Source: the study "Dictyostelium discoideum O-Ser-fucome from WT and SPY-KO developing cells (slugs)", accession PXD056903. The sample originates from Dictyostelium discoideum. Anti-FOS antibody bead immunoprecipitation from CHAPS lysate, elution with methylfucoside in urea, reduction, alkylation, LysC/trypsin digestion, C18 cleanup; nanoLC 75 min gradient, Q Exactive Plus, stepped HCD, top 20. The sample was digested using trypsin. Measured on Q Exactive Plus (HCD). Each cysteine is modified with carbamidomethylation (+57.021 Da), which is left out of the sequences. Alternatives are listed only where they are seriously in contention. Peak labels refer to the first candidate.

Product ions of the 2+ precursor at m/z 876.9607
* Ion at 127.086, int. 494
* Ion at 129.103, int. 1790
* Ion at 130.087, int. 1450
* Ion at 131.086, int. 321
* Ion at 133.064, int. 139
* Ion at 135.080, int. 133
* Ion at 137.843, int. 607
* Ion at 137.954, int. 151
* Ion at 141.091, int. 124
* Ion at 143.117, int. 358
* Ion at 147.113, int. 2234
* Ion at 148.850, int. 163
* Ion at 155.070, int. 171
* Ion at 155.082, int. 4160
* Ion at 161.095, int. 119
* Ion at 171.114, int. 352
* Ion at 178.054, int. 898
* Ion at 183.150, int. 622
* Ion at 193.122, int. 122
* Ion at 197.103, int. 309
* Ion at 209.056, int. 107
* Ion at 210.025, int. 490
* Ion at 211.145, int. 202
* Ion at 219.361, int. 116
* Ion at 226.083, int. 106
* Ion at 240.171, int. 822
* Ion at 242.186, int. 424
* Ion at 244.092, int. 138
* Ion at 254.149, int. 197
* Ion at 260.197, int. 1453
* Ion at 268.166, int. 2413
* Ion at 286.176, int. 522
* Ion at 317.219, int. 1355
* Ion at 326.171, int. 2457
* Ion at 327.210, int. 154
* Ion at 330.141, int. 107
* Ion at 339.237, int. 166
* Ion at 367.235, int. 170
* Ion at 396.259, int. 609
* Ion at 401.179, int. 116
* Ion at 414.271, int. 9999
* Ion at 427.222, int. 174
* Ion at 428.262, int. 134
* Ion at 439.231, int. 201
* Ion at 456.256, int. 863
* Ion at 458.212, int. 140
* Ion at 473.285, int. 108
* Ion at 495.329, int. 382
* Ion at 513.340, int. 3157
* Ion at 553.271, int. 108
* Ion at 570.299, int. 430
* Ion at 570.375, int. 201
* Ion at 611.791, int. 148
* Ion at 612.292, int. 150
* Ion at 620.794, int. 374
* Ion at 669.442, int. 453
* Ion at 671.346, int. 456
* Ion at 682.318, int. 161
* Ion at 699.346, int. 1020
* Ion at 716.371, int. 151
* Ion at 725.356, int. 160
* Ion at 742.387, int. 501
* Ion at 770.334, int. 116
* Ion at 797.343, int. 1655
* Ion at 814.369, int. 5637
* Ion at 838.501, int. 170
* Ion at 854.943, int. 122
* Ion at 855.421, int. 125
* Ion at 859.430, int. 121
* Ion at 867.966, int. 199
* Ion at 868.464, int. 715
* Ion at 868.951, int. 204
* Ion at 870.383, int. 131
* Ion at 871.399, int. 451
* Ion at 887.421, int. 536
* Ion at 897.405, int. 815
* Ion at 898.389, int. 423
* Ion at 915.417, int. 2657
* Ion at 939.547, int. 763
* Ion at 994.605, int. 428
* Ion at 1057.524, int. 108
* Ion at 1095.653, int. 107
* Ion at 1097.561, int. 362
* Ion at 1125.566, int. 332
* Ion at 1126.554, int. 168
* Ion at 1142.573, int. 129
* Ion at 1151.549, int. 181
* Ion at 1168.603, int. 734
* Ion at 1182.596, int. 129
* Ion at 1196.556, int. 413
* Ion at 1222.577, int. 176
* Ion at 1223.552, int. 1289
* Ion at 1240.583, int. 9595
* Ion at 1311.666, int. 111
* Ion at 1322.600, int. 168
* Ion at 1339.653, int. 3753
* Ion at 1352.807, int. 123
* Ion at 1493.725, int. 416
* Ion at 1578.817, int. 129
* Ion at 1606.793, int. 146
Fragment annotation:
127.086	int. PG-CO
129.103	y1-H2O
130.087	y1-NH3
143.117	int. GL-CO
147.113	y1
155.082	int. PG
171.114	int. GL
183.150	int. PL-CO
197.103	b2-NH3
211.145	int. PL
226.083	int. EN-H2O
242.186	y2-H2O
244.092	int. EN
254.149	int. VPG
260.197	y2
268.166	int. PGL
317.219	y3
326.171	int. PLD
327.210	b3
367.235	int. VPGL
396.259	y4-H2O
414.271	y4
427.222	int. DTPL
428.262	a4
439.231	b4-NH3
456.256	b4
458.212	b8(2+)
513.340	y5
553.271	b5-NH3
570.299	b5
611.791	b11-H2O(2+)
612.292	b11-H2O(2+)+i
620.794	b11(2+)
671.346	a6
682.318	b6-NH3
699.346	b6
797.343	b7-NH3
814.369	b7
838.501	y8
887.421	a8
897.405	b8-H2O
898.389	b8-NH3
915.417	b8
939.547	y9
1222.577	b11-H2O
1223.552	b11-NH3
1240.583	b11
1339.653	b12
1493.725	b14
Hits: {"RGLENEDTPLDVPGLK": 0.99}
Chemical formula: C75H125N21O27
Precursor mass error: +0.8 ppm
Share of listed intensity explained: 83%
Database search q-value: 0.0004
From protein: Nuclear pore complex protein DDB_G0274915 (DDB_G0274915, Q555D2)
Location: 692-707